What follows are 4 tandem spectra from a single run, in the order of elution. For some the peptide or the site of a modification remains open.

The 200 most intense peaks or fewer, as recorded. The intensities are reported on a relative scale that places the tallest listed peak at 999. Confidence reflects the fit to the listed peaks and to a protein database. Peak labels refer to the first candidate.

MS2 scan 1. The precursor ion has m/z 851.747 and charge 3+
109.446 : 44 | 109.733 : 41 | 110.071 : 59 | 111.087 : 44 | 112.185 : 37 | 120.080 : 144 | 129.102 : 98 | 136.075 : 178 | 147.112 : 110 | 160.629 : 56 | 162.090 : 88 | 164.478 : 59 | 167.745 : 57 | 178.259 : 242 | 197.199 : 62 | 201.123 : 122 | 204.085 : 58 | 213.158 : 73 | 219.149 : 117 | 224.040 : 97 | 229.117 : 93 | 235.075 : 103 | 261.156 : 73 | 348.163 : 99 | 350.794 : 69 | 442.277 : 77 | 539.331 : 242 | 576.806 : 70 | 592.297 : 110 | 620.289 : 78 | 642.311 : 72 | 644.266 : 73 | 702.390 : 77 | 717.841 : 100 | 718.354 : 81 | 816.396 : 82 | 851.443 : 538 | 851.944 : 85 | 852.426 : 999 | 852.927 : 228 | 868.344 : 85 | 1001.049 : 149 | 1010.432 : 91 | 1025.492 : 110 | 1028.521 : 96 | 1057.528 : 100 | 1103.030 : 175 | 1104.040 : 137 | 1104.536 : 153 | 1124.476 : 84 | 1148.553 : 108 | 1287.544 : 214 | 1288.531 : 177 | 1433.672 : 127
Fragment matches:
110.071	imm(H)
129.102	y1-18
147.112	y1
235.075	b2
348.163	b3
576.806	b11(2+)
644.266	y13(2+)
1103.030	y22(2+)
1287.544	y13
Possible peptides:
1) M[+15.9949]SIGVLIDLHGLPGGANC[+71.0371]DSHSGSK selected as M+1	0.60

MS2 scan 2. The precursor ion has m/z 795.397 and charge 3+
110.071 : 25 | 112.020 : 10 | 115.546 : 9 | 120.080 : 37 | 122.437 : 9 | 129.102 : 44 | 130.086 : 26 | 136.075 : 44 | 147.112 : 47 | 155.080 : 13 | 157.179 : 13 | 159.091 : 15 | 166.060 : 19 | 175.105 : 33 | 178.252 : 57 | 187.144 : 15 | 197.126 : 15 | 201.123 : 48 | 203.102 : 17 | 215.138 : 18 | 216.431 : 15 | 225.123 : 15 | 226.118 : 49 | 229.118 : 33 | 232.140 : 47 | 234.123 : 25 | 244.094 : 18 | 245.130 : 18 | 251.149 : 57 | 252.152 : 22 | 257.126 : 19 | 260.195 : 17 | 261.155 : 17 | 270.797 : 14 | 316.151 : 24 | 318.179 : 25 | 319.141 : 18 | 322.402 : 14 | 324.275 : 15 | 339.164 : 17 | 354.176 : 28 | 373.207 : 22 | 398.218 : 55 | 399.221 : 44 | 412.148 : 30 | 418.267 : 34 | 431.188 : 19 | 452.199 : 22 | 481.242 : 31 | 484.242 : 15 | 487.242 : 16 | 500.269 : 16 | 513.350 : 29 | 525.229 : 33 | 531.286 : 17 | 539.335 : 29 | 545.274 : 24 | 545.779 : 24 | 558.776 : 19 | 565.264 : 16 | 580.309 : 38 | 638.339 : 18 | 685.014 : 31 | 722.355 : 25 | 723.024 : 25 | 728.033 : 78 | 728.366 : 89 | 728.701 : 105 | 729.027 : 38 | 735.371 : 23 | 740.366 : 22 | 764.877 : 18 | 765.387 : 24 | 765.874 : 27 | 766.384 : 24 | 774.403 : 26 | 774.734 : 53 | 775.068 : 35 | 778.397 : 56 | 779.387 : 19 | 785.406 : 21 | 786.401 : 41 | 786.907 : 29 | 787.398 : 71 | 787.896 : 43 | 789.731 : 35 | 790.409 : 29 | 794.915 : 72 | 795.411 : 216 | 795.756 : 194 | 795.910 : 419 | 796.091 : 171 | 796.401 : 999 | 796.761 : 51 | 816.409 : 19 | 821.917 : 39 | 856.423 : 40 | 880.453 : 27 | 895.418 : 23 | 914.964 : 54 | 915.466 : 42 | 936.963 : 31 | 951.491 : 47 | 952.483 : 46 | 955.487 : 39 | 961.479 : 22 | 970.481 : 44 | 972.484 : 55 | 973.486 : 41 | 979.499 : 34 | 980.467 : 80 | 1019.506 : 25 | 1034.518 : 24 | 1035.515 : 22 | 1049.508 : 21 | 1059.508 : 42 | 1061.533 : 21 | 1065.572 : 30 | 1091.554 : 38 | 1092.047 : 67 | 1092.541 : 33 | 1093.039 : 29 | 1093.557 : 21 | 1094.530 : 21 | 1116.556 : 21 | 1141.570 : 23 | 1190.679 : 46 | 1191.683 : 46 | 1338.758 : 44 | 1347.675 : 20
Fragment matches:
110.071	imm(H)
129.102	y1-18
130.086	y1-17
147.112	y1
159.091	imm(W)
175.105	a2
201.123	y4-17(2+)
203.102	b2
260.195	y2
316.151	int. LSD
354.176	int. PQQ
418.267	y4
728.033	y20(3+)
728.366	y20(3+) 13C
728.701	y20(3+) 13C2
765.387	y15(2+)
778.397	y8
789.731	precursor-17(3+)
821.917	y16(2+)
914.964	y17(2+)
915.466	y17(2+) 13C
970.481	y18-17(2+)
980.467	y10
1034.518	y19-17(2+)
1091.554	y20(2+)
1092.047	y20(2+) 13C
1092.541	y20(2+) 13C2
1093.039	y20(2+) 13C3
1093.557	y11
Possible peptides:
1) TTPQQWLALDHLSDTSGN[Deamidated]GTLK	0.85

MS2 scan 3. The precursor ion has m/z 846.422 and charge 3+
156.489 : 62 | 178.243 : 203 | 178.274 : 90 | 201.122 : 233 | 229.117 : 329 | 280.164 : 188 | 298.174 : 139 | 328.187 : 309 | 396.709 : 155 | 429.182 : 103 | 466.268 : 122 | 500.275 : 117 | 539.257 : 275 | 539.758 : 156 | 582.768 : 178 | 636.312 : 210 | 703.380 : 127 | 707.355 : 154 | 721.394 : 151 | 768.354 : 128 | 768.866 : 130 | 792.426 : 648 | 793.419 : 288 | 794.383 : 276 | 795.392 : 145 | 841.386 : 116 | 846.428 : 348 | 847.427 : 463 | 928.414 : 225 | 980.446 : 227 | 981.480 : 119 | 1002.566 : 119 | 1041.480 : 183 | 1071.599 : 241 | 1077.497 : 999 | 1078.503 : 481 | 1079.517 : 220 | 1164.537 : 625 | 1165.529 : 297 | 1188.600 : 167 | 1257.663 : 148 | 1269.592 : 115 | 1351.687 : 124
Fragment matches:
201.122	a2
229.117	b2
280.164	int. PLS-18
298.174	int. PLS
328.187	b3
539.257	y10(2+)
539.758	y10(2+) 13C
636.312	y5
707.355	y6
794.383	y7
795.392	y7 13C
980.446	y9
1077.497	y10
1078.503	y10 13C
Possible peptides:
1) DIVM[+15.9949]TQAPLSVSVTPGESASISC[+71.0371]R selected as M+2	0.90

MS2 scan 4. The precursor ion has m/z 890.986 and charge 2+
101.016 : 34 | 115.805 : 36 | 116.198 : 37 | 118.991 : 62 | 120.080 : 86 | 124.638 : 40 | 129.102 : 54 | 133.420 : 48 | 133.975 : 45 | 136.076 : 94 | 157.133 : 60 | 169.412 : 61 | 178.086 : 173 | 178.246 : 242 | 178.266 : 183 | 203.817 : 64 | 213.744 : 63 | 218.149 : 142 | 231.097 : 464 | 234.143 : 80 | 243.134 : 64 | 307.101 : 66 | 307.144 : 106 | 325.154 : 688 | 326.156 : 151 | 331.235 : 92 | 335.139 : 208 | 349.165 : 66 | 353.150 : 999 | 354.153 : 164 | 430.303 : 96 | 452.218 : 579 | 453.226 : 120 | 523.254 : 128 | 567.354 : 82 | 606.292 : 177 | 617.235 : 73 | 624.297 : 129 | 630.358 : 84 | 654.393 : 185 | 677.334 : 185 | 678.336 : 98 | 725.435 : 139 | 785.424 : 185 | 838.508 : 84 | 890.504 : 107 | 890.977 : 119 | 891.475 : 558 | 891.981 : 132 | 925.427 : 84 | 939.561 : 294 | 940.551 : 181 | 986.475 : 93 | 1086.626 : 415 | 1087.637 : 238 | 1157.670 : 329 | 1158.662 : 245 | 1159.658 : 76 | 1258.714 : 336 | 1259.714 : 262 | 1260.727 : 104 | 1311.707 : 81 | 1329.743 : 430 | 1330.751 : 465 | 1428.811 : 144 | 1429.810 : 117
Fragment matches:
120.080	imm(F)
129.102	y1-18
136.076	imm(Y)
178.086	a1
218.149	y2
325.154	a2
326.156	a2 13C
331.235	y3
335.139	b2-18
353.150	b2
354.153	b2 13C
430.303	y4
452.218	b3
453.226	b3 13C
523.254	b4
567.354	y5
606.292	b5-18
624.297	b5
654.393	y6
677.334	b6-18
678.336	b6-18 13C
725.435	y7
838.508	y8
925.427	b8-18
939.561	y9
1086.626	y10
1087.637	y10 13C
1157.670	y11
1258.714	y12
1259.714	y12 13C
1260.727	y12 13C2
1329.743	y13
1330.751	y13 13C
1428.811	y14
1429.810	y14 13C
Possible peptides:
1) [Acetyl]-YFVATAFTLASHVIAK	0.85

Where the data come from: Conditions of this sample: organism: Saccharomyces cerevisiae. Protein cleavage by trypsin. Fragmentation: HCD.